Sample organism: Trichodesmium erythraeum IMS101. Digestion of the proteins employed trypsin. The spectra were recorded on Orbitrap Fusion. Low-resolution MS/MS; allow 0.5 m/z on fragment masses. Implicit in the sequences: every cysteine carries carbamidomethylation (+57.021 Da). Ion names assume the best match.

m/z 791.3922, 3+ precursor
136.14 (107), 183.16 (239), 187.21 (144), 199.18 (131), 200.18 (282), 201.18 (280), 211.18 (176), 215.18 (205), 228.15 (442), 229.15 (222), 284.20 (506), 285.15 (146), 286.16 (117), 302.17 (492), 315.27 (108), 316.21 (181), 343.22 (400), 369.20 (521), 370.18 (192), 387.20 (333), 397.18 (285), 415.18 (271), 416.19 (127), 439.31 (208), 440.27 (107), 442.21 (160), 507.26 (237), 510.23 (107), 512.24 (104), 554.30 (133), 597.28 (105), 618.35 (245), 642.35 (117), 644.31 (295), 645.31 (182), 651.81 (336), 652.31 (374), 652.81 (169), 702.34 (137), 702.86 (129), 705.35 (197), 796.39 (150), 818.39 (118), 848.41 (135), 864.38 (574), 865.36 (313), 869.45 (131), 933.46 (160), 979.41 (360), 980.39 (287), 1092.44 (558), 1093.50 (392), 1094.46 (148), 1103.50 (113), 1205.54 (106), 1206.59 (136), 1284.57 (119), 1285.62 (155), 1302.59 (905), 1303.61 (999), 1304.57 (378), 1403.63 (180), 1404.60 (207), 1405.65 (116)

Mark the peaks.
507.26 y5
644.31 y6 +H
864.38 y8 +GY
979.41 y9 +D
1092.44 y10 +L
1205.54 y11 +I
1302.59 y12 +P
652.31 y12 2+
1403.63 y13 +T
702.34 y13 2+
187.21 b2 +EG
302.17 b3 +D
415.18 b4 +I
642.35 b6 +IN
933.46 b17 2+
1285.62 y12-NH3
397.18 b4-H2O
510.23 b5-H2O
387.20 a4
136.14 imm. Y
865.36 y8 isotope
980.39 y9 isotope
1093.50 y10 isotope

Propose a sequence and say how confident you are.
EGDIINIDVTPILDGYHGDTSK (prob. 0.99)

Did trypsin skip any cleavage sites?
The peptide contains none.

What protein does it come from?
Methionine aminopeptidase (map, Q119F6), residues 92 to 113.

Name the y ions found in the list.
y5, y6, y8, y9, y10, y11, y12 and y13.